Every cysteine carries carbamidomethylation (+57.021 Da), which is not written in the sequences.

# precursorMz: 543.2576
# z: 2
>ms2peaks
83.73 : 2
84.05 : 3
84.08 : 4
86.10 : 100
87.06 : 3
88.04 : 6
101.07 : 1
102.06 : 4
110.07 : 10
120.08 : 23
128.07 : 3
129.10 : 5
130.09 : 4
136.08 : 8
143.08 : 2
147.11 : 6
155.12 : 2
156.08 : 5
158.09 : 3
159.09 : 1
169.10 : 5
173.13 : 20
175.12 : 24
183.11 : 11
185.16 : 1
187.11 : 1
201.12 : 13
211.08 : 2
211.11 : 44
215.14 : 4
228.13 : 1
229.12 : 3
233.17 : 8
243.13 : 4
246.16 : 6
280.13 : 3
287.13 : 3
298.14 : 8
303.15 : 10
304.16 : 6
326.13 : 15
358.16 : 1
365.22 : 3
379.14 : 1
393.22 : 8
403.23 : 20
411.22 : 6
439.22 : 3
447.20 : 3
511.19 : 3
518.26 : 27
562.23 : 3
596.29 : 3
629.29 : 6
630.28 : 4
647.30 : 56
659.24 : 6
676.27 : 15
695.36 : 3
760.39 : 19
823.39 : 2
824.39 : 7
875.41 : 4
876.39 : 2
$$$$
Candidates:
1) LN(-nh3)DIEDVER - leaning
Ion assignments: 86.10 immonium L/I, 647.30 y5, 211.11 b2, 518.26 y4, 175.12 y1, 403.23 y3, 760.39 y6, 326.13 b3, 201.12 int DI-CO, 183.11 a2, 298.14 a3, 629.29 y5-H2O, 304.16 y2, 411.22 a4, 88.04 immonium D, 215.14 int IE-CO, 630.28 y5-NH3, 243.13 int IE, 875.41 y7, 102.06 immonium E, 439.22 b4, 84.05 immonium E-H2O, 287.13 y2-NH3, 229.12 int DI, 158.09 y1-NH3

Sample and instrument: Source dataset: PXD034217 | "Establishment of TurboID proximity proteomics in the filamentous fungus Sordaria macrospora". The sample analysed here came from Sordaria macrospora. Recorded for this sample: material: mycelium; medium: Sordaria Westergaard's medium with 50 nM biotin and 40 mg/L arginine; time: 4 days growth; treatment: biotin boost 10 µM, 30 min; extract: biotin affinity purification (Strep-Tactin). Protease: trypsin. Instrument for these spectra: Q Exactive HF. The software merged each recognised isotope cluster into one peak at charge 1.